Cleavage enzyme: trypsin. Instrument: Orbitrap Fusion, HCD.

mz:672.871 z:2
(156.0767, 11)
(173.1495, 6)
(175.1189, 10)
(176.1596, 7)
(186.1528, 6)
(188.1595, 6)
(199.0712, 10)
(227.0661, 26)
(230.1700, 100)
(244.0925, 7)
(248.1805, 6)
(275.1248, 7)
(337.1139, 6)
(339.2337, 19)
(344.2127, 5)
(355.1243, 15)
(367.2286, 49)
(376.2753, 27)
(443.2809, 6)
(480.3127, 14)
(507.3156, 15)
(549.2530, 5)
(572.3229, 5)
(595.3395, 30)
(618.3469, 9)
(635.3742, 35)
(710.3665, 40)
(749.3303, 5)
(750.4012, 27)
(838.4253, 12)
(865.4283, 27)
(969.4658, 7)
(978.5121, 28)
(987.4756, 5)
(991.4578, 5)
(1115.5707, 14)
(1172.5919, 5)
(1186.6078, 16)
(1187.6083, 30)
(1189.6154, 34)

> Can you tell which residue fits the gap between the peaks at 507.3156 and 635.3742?
The gap amounts to 128.0586; the matching residue is glutamine (Q) at residue mass 128.0586.

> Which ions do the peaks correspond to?
376.2753 y1, 507.3156 y2, 635.3742 y3, 750.4012 y4, 865.4283 y5, 978.5121 y6, 367.2286 b1, 480.3127 b2, 595.3395 b3, 710.3665 b4, 838.4253 b5, 969.4658 b6, 618.3469 y3-NH3, 339.2337 a1, 244.0925 internal DQ, 230.1700 cleaved tag

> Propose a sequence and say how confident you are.
(tmt)-HIDDQMK(tmt)
Conf.: 99%
Other possibilities: none in contention

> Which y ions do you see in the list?
y1, y2, y3, y4, y5 and y6.